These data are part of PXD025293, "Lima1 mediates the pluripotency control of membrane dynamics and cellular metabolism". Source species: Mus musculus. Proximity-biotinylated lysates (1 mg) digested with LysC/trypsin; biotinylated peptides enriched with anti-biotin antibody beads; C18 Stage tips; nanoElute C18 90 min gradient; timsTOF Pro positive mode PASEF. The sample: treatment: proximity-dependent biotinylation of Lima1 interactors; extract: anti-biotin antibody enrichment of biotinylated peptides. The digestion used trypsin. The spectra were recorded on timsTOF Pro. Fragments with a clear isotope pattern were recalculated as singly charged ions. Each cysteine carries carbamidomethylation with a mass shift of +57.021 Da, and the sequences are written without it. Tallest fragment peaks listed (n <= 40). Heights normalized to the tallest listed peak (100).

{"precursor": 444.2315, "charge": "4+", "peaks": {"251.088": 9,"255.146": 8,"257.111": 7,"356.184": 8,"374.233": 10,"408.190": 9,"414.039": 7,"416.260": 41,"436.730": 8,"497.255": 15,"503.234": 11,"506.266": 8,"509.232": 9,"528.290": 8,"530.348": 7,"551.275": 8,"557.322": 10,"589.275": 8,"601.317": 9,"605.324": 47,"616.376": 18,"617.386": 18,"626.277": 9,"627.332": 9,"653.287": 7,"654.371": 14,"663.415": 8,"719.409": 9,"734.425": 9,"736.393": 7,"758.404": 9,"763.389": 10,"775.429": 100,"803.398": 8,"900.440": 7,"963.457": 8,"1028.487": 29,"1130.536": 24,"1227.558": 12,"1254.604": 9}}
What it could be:
1. HEVHFLHEESILQR [strong]
Calculated monoisotopic mass: 1772.8958 Da | Precursor error: +0.6 ppm | Cleavages seen: 5 of 13 | Source protein: DNA mismatch repair protein Mlh1 (Mlh1, Q9JK91) | Species: Mus musculus | Precursor neutral mass: 1772.897 Da | Residues whose order the peaks leave open: H1-H4, F5-L6, S10-I11, L12-R14
What each peak is:
y3: 416.26
y5: 616.38
y8^2+: 506.27
b4: 503.23
b6: 763.39
b7: 900.44
y8-H2O^2+: 497.26
y10-H2O^2+: 627.33
b10-H2O: 1227.56
int LHEE: 509.23